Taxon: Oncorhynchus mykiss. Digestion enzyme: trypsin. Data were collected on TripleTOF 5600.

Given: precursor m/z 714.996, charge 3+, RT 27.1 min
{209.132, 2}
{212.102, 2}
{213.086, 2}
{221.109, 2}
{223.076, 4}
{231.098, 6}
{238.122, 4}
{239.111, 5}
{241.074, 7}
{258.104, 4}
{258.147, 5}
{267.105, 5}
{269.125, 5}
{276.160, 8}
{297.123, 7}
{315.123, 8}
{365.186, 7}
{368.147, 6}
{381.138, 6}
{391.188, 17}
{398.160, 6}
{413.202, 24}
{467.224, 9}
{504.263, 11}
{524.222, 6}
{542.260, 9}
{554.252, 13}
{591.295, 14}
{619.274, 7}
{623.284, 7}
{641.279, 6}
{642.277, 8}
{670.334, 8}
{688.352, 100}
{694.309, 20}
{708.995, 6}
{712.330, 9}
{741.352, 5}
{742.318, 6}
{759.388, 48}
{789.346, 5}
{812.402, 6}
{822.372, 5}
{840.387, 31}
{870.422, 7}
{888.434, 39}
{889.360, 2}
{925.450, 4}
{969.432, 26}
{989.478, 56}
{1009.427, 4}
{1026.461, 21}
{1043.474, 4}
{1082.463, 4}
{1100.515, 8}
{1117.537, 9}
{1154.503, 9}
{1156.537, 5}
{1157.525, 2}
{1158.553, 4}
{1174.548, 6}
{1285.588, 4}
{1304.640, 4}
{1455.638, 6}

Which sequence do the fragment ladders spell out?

The precursor ion (m/z 714.996, charge 3+) has a neutral mass of 2141.966 Da.

y ions: C-terminus first, starting mass water plus a proton (19.018):
y2 276.160: +257.142 = perhaps E + K, or R + T (order unknown)
y3 391.188: +115.028 = D
y4 504.263: +113.075 = L/I
y5 591.295: +87.032 = S
y6 688.352: +97.057 = P
y7 759.388: +71.036 = A
y8 888.434: +129.046 = E
y9 989.478: +101.044 = T
y10 1117.537: +128.059 = Q
y11 1174.548: +57.011 = G
Beyond the last y ion, up to the whole peptide (MH+): 968.43 = residues not identified by this step

Stepping through the b ions from the N-terminus, beginning from a proton (1.007):
b? 467.224: +466.217 = residues not identified by this step
b? 554.252: +87.028 = S
b? 641.279: +87.027 = S
b? 712.330: +71.051 = A
b? 840.387: +128.057 = Q
b? 969.432: +129.045 = E
b? 1026.461: +57.029 = G
b? 1154.503: +128.042 = Q
b? 1455.638: +301.135 = residues not identified by this step

These steps get as far as [gap 466.217]SSAQEGQTEAPSLD[gap 257.142], leaving the gaps open. Each L may be isoleucine.

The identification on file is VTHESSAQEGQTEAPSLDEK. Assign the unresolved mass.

Gap 466.217 -> VTHE (466.218)
Gap 257.142 -> EK (257.138)
Whole peptide: calculated 2141.971 Da, measured 2141.966.

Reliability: 0.99
Peaks accounted for: [(213.086, "internal TE-H2O"), (231.098, "internal TE"), (258.147, "y2-H2O"), (276.160, "y2"), (391.188, "y3"), (413.202, "internal PSLD"), (467.224, "b4"), (504.263, "y4"), (554.252, "b5"), (591.295, "y5"), (619.274, "b12-H2O++"), (623.284, "b6-H2O"), (641.279, "b6"), (670.334, "y6-H2O"), (688.352, "y6"), (694.309, "b7-H2O"), (708.995, "p-H2O+++"), (712.330, "b7"), (759.388, "y7"), (822.372, "b8-H2O"), (840.387, "b8"), (870.422, "y8-H2O"), (888.434, "y8"), (969.432, "b9"), (989.478, "y9"), (1009.427, "b10-NH3"), (1026.461, "b10"), (1100.515, "y10-NH3"), (1117.537, "y10"), (1154.503, "b11"), (1156.537, "y11-H2O"), (1157.525, "y11-NH3"), (1174.548, "y11"), (1285.588, "y12-H2O"), (1455.638, "b14")]